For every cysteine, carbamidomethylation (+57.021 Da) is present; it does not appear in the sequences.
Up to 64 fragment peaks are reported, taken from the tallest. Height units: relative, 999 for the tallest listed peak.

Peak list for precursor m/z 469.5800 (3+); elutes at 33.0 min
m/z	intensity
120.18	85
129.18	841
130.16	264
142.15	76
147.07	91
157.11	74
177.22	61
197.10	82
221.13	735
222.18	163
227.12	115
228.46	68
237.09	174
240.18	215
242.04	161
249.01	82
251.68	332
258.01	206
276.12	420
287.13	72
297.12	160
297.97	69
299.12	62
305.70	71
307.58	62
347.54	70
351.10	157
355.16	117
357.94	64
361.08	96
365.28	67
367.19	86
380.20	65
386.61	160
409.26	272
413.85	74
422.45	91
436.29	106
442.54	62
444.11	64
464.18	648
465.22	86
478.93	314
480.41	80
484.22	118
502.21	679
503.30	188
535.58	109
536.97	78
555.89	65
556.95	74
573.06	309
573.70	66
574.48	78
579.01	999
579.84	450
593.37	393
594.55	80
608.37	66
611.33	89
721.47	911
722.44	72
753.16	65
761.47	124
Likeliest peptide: HVGGLEQIAPEKE 0.99
PTMs: none
Formula: C61H99N17O21
Intensity explained: 39%
Source protein: Bacterioferritin (bfr, A0A1S1P7U4)
Species: Methylorubrum extorquens
Residues whose order the peaks leave open: H1-V2, P10-E11, K12-E13
What each peak is: b_2 at 237.09, y_4^2+ at 251.68, y_2 at 276.12, y_5^2+ at 287.13, b_6^2+ at 297.12, b_4 at 351.10, b_7^2+ at 361.08, b_5 at 464.18, b_5 iso1 at 465.22, y_4-H2O at 484.22, y_4 at 502.21, y_4 iso1 at 503.30, y_5 at 573.06, b_6 at 593.37, b_6 iso1 at 594.55, b_7 at 721.47, b_7 iso1 at 722.44

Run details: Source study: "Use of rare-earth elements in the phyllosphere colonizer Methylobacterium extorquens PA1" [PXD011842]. The sample analysed here came from Methylorubrum extorquens PA1. Sample conditions: strain: PA1; material: bacterial cells; setting: in planta (Arabidopsis thaliana phyllosphere). For digestion, trypsin was used. MS instrument: Orbitrap Fusion | fragmentation: HCD. Fragments were measured at unit resolution, so match them within 0.5 m/z.